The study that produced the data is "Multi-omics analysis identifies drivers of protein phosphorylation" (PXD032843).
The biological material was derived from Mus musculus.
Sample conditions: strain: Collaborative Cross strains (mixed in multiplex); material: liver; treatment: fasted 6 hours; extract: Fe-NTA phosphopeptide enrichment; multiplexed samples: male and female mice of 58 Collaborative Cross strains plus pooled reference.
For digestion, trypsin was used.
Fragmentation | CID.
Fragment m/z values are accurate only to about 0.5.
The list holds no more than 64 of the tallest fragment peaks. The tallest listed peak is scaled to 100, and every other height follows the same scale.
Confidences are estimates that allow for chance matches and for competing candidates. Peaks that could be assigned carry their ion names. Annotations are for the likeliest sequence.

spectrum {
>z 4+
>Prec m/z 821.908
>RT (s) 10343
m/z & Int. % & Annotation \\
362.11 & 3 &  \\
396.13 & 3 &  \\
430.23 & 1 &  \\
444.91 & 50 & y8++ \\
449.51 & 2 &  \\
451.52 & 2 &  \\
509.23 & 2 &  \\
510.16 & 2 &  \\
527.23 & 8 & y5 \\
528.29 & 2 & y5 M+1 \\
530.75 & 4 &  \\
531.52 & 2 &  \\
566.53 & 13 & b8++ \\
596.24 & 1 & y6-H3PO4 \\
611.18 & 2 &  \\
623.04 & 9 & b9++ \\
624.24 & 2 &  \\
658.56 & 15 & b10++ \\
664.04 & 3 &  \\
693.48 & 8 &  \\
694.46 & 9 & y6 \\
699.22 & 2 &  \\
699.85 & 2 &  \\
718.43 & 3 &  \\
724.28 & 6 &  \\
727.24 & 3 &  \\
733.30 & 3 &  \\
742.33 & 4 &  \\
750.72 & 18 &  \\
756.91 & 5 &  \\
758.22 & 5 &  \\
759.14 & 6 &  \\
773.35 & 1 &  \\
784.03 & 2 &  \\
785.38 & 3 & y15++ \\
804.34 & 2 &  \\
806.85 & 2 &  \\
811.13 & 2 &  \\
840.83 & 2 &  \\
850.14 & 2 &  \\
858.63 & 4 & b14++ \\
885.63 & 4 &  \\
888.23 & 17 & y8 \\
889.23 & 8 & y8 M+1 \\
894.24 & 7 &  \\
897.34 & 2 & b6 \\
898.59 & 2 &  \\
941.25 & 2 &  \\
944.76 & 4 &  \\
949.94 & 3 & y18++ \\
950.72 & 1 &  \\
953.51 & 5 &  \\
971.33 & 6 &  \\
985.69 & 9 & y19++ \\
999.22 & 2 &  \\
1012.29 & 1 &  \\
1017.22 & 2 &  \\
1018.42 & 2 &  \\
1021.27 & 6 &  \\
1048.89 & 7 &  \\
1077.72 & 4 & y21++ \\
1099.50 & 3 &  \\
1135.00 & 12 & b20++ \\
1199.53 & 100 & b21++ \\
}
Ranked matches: {"(tmt)-QDTPLLYALAAEAEATAHTAEPPS(ph)PPASR": "confident"}
Modifications: a TMT 6/10/11-plex tag on the N-terminus and phosphorylation on S24
Molecular formula: C138[13C]4H224N36[15N]O50P
Matched intensity: 63%
Cleavages seen: 10 of 28
From protein: Protein Shroom1 (Shroom1, Q5SX79)
Location: 110-138
Species: Mus musculus
Order taken from the database: Q1-L6, Y7-A8, E12-E14, A15-A20, P25-R29